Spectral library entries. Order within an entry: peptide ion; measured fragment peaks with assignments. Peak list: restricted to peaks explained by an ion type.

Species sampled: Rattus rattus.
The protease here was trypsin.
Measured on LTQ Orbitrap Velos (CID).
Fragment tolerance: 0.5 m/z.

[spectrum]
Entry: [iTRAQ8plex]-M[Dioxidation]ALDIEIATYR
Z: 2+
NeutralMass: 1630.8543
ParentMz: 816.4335
510.30  10 y4
623.41  36 y5
767.50  21 b4
865.58  100 y7
866.57  33 y7 isotope
980.64  17 y8
1009.59  7 b6
1093.66  15 y9
1094.61  9 y9 isotope
1164.64  29 y10
1165.65  15 y10 isotope
Est. probability: 0.90